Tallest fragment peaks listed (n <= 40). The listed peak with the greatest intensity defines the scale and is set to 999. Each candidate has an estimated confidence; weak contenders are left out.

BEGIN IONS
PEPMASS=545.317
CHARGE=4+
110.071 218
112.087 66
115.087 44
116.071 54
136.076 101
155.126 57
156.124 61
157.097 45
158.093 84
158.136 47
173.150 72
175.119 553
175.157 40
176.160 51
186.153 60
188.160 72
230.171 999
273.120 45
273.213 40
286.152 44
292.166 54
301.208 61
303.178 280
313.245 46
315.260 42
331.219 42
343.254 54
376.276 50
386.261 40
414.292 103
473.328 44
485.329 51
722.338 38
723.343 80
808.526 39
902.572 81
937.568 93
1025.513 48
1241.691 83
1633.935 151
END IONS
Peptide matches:
- [+229.1629]-TVDK[+229.1629]HSDEYK[+229.1629]IR: almost certain, 99%
Elemental formula: C88[13C]12H163N22[15N]3O28
Share of listed intensity explained: 59%
Protein's organism: Homo sapiens
Neutral mass: 2177.239 Da
Residues the ladder does not order: V2-D3, H5-D7, Y9-I11
Assignments:
175.119	y1
808.526	y4
937.568	y5
1633.935	y9
331.219	b1
902.572	b4
1241.691	b7
158.093	y1-NH3
110.071	imm(H)
112.087	imm(R-NH3)
136.076	imm(Y)
230.171	cleaved tag

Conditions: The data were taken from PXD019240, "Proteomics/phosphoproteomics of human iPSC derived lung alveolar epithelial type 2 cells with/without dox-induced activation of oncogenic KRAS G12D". Sample species: Homo sapiens. The sample: strain: iPSC line with NKX2-1 GFP and SFTPC tdTomato reporters; material: iPSC-derived alveolar epithelial type 2 cells; genotype: doxycycline-inducible KRAS G12D in AAVS1; extract: whole proteome; tmt mix: doxycycline vs vehicle. enzyme=trypsin. Instrument used: Q Exactive HF-X. Fragment peaks have been charge-reduced to 1+ wherever their charge could be determined.